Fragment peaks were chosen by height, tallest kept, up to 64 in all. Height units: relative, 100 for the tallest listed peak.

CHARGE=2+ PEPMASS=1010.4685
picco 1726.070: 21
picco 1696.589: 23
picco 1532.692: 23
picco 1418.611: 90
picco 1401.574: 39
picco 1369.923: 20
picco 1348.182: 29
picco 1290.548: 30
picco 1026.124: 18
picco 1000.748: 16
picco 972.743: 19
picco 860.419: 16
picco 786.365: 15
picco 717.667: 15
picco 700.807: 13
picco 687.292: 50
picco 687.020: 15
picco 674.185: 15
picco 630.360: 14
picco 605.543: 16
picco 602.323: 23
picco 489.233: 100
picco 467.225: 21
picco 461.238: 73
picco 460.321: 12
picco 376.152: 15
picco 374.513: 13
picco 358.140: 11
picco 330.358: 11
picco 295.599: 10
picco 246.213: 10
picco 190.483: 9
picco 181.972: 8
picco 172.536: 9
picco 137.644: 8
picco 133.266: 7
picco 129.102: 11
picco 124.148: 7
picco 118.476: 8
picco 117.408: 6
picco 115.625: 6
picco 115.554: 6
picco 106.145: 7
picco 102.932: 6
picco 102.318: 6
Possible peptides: {"[-17.0265]-QTYIIQEEM[+15.9949]VVTEHVSD": "90%"}
PTMs: cyclisation to pyroglutamate on the N-terminus and oxidation on M9 | Elemental formula: C87H134N20O33S | Theoretical neutral mass: 2018.9143 Da | Error: +4.0 ppm | Matched intensity: 53% | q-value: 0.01 | Protein: Integral membrane protein 2C (ITM2C, A2VDN0) | Residues: 198-214 | Species: Bos taurus | Order not shown by the fragments: Q1-Y3, E7-V10, T12-D17
Fragment ions:
b4 489.233
y12 1418.611
a4 461.238
y6 687.292
y12-17 1401.574
y11 1290.548
b5 602.323
int VTEH 467.225
y7 786.365
b3 376.152
y12-18^2 700.807
b3-18 358.140

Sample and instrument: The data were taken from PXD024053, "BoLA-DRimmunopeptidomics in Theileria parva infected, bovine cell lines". Source organism: Bos taurus. Protease digestion: not performed.